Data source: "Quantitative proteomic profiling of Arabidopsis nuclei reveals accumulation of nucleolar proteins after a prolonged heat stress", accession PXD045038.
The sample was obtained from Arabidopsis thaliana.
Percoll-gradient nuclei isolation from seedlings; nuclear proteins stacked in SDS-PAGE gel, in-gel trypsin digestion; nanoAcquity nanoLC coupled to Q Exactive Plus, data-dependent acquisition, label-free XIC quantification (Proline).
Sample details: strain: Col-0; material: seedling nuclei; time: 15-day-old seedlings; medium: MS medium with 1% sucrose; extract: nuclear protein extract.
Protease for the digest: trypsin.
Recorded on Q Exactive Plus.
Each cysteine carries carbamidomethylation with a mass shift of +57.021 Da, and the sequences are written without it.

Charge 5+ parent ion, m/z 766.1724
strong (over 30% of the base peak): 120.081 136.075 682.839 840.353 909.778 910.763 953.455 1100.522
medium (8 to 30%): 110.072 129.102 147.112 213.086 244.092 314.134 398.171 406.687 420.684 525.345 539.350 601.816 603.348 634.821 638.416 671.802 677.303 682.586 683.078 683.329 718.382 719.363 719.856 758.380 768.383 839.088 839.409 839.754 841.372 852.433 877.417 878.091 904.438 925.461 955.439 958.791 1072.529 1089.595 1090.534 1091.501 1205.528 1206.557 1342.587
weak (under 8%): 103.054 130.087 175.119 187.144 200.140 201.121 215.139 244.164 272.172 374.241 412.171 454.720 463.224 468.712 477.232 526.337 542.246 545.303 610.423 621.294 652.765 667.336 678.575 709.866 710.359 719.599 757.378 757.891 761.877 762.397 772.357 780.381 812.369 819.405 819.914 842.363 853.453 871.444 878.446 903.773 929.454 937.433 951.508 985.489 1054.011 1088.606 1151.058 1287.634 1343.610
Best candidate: YRNENYLFPDTIGHHIQSVTVHDGEWDTQGGIK (prob. 99%)
Modified residues: none
Formula: C170H248N48O54
Monoisotopic mass: 3825.8135 Da
Explained intensity: 55%
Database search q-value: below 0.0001
Observed mass: 3825.826 Da
Stretches of unproven order: Y1-N5, T11-I12, G13-H14, I16-V21, G24-E25, T28-Q29, G30-I32
Fragment annotation: 110.072 -> immonium H | 120.081 -> immonium F | 129.102 -> y(1)-H2O | 130.087 -> y(1)-NH3 | 136.075 -> immonium Y | 147.112 -> y(1) | 187.144 -> int(TI-CO) | 213.086 -> int(PD) | 215.139 -> int(TI) | 244.092 -> int(NE) | 314.134 -> int(PDT) | 374.241 -> y(4) | 412.171 -> b(6)-NH3++ | 420.684 -> b(6)++ | 468.712 -> b(7)-NH3++ | 477.232 -> b(7)++ | 542.246 -> b(8)-NH3++ | 603.348 -> y(6) | 671.802 -> y(12)++ | 677.303 -> b(5) | 718.382 -> y(7) | 812.369 -> a(6) | 839.088 -> y(23)+++ | 840.353 -> b(6) | 877.417 -> y(24)+++ | 904.438 -> y(8) | 909.778 -> y(25)+++ | 925.461 -> a(7) | 929.454 -> b(15)++ | 953.455 -> b(7) | 958.791 -> y(26)+++ | 985.489 -> y(18)++ | 1054.011 -> y(19)++ | 1072.529 -> a(8) | 1090.534 -> y(10) | 1100.522 -> b(8) | 1151.058 -> y(21)++ | 1205.528 -> y(11) | 1342.587 -> y(12)